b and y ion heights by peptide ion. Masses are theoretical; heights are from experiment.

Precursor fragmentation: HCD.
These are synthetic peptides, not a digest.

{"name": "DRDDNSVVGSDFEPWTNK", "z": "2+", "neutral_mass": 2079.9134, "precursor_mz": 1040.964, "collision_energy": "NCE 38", "mz_array": [147.113, 261.156, 272.135, 362.203, 387.162, 502.189, 548.283, 616.232, 645.336, 703.264, 802.333, 901.401, 921.446, 958.422, 1045.454, 1123.505, 1160.481, 1180.527, 1279.595, 1307.550, 1436.592], "intensity_array": [253, 553, 92, 836, 201, 617, 180, 119, 884, 157, 488, 375, 28, 108, 158, 19, 999, 56, 77, 123, 518], "assignment": ["y1", "y2", "b2", "y3", "b3", "b4", "y4", "b5", "y5", "b6", "b7", "b8", "y7", "b9", "b10", "y9", "b11", "y10", "y11", "b12", "b13"]}

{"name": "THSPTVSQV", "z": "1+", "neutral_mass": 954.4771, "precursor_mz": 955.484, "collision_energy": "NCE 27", "mz_array": [326.146, 524.246, 623.315, 630.346, 710.347, 717.378, 838.405], "intensity_array": [195, 120, 436, 999, 194, 684, 305], "assignment": ["b3", "b5", "b6", "y6", "b7", "y7", "b8"]}

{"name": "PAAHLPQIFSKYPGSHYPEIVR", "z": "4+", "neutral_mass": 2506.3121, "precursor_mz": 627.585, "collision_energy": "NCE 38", "mz_array": [169.097, 175.119, 240.134, 245.642, 307.187, 358.198, 377.193, 387.271, 414.740, 457.248, 490.277, 500.764, 516.314, 529.275, 577.801, 587.330, 613.367, 659.333, 715.389, 723.380, 766.896, 776.430, 828.473, 840.431, 913.489, 1000.521, 1057.542, 1154.595, 1317.659], "intensity_array": [171, 270, 112, 32, 103, 250, 293, 113, 44, 58, 430, 28, 90, 38, 316, 42, 999, 71, 147, 32, 39, 310, 111, 61, 59, 38, 47, 273, 48], "assignment": ["b2", "y1", "b3", "b5^2+", "y5^2+", "b7^2+", "b4", "y3", "b8^2+", "y7^2+", "b5", "y8^2+", "y4", "y9^2+", "y10^2+", "b6", "y5", "y11^2+", "b7", "y12^2+", "y13^2+", "y6", "b8", "y14^2+", "y7", "y8", "y9", "y10", "y11"]}

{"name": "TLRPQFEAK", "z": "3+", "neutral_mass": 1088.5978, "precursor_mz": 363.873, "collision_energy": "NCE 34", "mz_array": [147.113, 186.124, 215.139, 218.150, 298.679, 347.193, 360.190, 371.240, 372.214, 436.735, 438.240, 494.261, 494.782, 596.352, 622.320, 719.372, 743.420], "intensity_array": [834, 99, 78, 999, 43, 93, 72, 139, 20, 18, 468, 192, 644, 154, 42, 166, 260], "assignment": ["y1", "b3^2+", "b2", "y2", "b5^2+", "y3", "y6^2+", "b3", "b6^2+", "b7^2+", "y7^2+", "y4", "y8^2+", "b5", "y5", "y6", "b6"]}

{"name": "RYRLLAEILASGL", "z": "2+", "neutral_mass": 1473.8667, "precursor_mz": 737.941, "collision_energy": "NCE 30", "mz_array": [132.102, 189.123, 276.155, 320.172, 347.193, 387.243, 451.764, 460.277, 508.306, 564.848, 600.367, 643.883, 672.393, 902.521, 1318.773], "intensity_array": [345, 299, 321, 72, 135, 68, 723, 108, 413, 890, 999, 626, 465, 114, 81], "assignment": ["y1", "y2", "y3", "b2", "y4", "b6^2+", "b7^2+", "y5", "b8^2+", "b9^2+", "b10^2+", "b11^2+", "b12^2+", "b7", "y12"]}

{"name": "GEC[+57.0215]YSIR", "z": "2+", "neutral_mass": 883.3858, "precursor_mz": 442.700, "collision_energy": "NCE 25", "mz_array": [175.119, 187.071, 269.653, 288.203, 347.102, 349.668, 375.235, 414.189, 510.165, 538.298, 698.329], "intensity_array": [87, 313, 2, 56, 157, 579, 368, 16, 3, 567, 999], "assignment": ["y1", "b2", "y4^2+", "y2", "b3", "y5^2+", "y3", "y6^2+", "b4", "y4", "y5"]}

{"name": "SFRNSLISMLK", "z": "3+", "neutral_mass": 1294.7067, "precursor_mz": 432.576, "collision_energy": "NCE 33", "mz_array": [147.113, 235.108, 239.638, 253.130, 260.197, 296.180, 296.646, 353.188, 391.237, 453.246, 453.260, 478.269, 505.252, 531.310, 591.353, 592.284, 604.845, 704.438, 705.368, 791.470, 818.452, 905.484], "intensity_array": [614, 35, 12, 22, 639, 12, 103, 109, 188, 23, 23, 999, 209, 65, 688, 703, 32, 34, 575, 10, 28, 10], "assignment": ["y1", "b2", "y4^2+", "b4^2+", "y2", "y5^2+", "b5^2+", "b6^2+", "y3", "b8^2+", "y8^2+", "y4", "b4", "y9^2+", "y5", "b5", "y10^2+", "y6", "b6", "y7", "b7", "b8"]}

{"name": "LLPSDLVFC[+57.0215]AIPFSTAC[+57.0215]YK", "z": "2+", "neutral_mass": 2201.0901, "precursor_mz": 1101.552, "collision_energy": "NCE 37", "mz_array": [147.113, 227.175, 310.176, 470.207, 526.287, 541.244, 642.292, 729.324, 973.445, 1086.529, 1157.566, 1317.597, 1464.665, 1563.733], "intensity_array": [50, 40, 96, 265, 82, 120, 122, 180, 999, 105, 63, 53, 92, 38], "assignment": ["y1", "b2", "y2", "y3", "b5", "y4", "y5", "y6", "y8", "y9", "y10", "y11", "y12", "y13"]}

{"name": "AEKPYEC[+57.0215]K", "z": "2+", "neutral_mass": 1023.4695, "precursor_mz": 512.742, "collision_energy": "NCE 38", "mz_array": [147.113, 307.143, 348.655, 436.186, 599.249, 696.302], "intensity_array": [600, 981, 202, 290, 283, 999], "assignment": ["y1", "y2", "y5^2+", "y3", "y4", "y5"]}

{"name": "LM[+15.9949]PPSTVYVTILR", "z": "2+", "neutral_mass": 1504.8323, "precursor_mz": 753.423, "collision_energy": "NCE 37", "mz_array": [175.119, 261.127, 288.203, 401.287, 502.335, 574.837, 601.403, 623.364, 764.466, 863.535, 964.583, 1051.615, 1148.667, 1245.720], "intensity_array": [133, 128, 35, 29, 118, 184, 165, 853, 460, 191, 250, 448, 677, 999], "assignment": ["y1", "b2", "y2", "y3", "y4", "y10^2+", "y5", "y11^2+", "y6", "y7", "y8", "y9", "y10", "y11"]}

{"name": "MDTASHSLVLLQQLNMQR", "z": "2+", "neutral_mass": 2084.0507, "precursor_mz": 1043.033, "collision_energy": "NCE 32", "mz_array": [175.119, 247.075, 303.178, 348.122, 419.159, 434.218, 506.192, 548.261, 643.250, 661.345, 730.282, 789.404, 790.440, 833.956, 843.367, 917.462, 919.999, 942.435, 1030.546, 1055.519, 1143.630, 1168.603, 1242.699, 1296.662, 1355.783, 1442.815, 1579.874, 1666.906], "intensity_array": [170, 76, 84, 107, 38, 76, 38, 176, 244, 142, 319, 257, 137, 50, 274, 489, 51, 329, 683, 181, 999, 94, 707, 53, 471, 956, 190, 121], "assignment": ["y1", "b2", "y2", "b3", "b4", "y3", "b5", "y4", "b6", "y5", "b7", "y6", "y13^2+", "y14^2+", "b8", "y7", "y16^2+", "b9", "y8", "b10", "y9", "b11", "y10", "b12", "y11", "y12", "y13", "y14"]}

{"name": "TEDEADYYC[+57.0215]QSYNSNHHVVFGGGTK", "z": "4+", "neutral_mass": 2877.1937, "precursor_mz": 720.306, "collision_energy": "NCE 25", "mz_array": [147.113, 231.098, 620.315, 631.288, 677.337, 685.643, 739.997, 758.868, 778.340, 802.019, 802.384, 824.294, 845.033, 866.414, 877.687, 883.375, 946.429, 987.358, 1027.960, 1109.492, 1167.006, 1202.524], "intensity_array": [27, 333, 53, 206, 68, 78, 188, 203, 229, 388, 515, 133, 150, 262, 165, 999, 465, 52, 353, 64, 130, 61], "assignment": ["y1", "b2", "y12^2+", "y17^3+", "y13^2+", "y18^3+", "y19^3+", "y14^2+", "y20^3+", "y21^3+", "y15^2+", "b7", "y22^3+", "y16^2+", "b23^3+", "y23^3+", "y17^2+", "b8", "y18^2+", "y19^2+", "y20^2+", "y21^2+"]}